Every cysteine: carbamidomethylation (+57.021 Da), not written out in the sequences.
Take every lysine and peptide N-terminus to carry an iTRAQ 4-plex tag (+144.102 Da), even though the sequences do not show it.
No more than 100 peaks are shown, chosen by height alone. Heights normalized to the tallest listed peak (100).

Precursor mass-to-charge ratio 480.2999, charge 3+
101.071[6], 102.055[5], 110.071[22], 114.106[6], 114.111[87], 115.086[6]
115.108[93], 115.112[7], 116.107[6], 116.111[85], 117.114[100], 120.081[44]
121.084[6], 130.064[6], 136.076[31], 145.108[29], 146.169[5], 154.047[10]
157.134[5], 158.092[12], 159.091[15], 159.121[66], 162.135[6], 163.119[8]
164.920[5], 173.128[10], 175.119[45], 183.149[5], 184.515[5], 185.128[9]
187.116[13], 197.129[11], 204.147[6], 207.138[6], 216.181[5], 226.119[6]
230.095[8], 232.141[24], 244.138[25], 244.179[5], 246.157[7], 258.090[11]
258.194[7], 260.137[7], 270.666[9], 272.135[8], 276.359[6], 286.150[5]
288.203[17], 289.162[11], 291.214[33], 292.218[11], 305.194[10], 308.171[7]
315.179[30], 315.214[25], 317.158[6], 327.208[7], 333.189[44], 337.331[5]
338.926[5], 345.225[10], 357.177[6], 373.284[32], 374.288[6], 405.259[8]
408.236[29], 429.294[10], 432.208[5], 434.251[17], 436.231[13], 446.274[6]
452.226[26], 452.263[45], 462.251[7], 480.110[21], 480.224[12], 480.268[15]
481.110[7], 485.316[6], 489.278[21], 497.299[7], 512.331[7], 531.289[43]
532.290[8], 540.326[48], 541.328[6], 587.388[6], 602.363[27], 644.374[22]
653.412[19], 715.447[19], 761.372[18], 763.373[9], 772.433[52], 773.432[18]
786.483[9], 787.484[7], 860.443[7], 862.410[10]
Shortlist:
1. GLPQLALLSINR (prob. 99%)
Monoisotopic mass: 1437.8789 Da; Taxon: Mus musculus; Specificity: one end was not made by the enzyme; Order not fixed by the main ion series: G1-L2, P3-Q4, S9-I10
Ions assigned:
101.071 → immonium Q
114.106 → reporter ion
114.111 → reporter ion
115.108 → reporter ion
115.112 → reporter ion
116.107 → reporter ion
116.111 → reporter ion
117.114 → reporter ion
145.108 → cleaved tag
158.092 → y(1)-NH3
175.119 → y(1)
272.135 → y(2)-NH3
289.162 → y(2)
315.214 → b(2)
489.278 → y(4)
512.331 → a(4)
540.326 → b(4)
541.328 → b(4)+i
602.363 → y(5)
653.412 → b(5)
715.447 → y(6)
786.483 → y(7)
787.484 → y(7)+i

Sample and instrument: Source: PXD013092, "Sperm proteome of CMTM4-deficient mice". Species of origin: Mus musculus. Sample conditions: material: sperm; itraq mix: Cmtm4 knockout and wild type. Peptides were produced with trypsin as the protease. Instrument = Q Exactive.